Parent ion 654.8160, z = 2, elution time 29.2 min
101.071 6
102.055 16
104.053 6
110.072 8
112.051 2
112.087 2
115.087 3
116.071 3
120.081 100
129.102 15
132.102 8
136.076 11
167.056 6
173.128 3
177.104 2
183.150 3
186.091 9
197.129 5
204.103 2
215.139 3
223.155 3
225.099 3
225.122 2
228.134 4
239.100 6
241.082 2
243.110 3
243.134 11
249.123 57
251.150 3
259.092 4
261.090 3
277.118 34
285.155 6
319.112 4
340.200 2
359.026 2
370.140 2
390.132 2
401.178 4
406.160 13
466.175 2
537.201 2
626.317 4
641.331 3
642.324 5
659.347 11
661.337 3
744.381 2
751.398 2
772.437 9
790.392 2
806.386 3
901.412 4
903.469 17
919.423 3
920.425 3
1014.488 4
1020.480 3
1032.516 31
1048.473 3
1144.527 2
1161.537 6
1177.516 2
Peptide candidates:
* FEEMIRNQEL - near certain
Mods: none
Monoisotopic mass: 1307.6180 Da
Precursor mass error: -0.4 ppm
Matched intensity: 70%
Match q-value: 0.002
Organism: Homo sapiens
Measured neutral mass: 1307.617 Da
Residues the ladder does not order: F1-E2, Q8-E9
Fragment assignments: 132.102 y1; 659.347 y5; 772.437 y6; 903.469 y7; 1032.516 y8; 277.118 b2; 406.160 b3; 537.201 b4; 806.386 b6; 920.425 b7; 1177.516 b9; 243.134 y2-H2O; 641.331 y5-H2O; 642.324 y5-NH3; 1144.527 y9-NH3; 249.123 a2; 241.082 internal EE-H2O; 243.110 internal NQ; 259.092 internal EE; 261.090 internal EM; 390.132 internal EEM; 101.071 immonium Q; 102.055 immonium E; 104.053 immonium M; 112.087 immonium R-NH3; 120.081 immonium F

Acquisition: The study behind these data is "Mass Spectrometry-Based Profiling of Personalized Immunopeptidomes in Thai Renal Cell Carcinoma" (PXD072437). This sample is of Homo sapiens origin. Sample conditions: material: kidney tumour tissue; clinical group: renal cell carcinoma; extract: HLA class I immunopeptides (W6/32 immunoprecipitation); fraction: 3. The analysis was done without digesting the sample with a protease. The mass spectrometer was Q Exactive HF.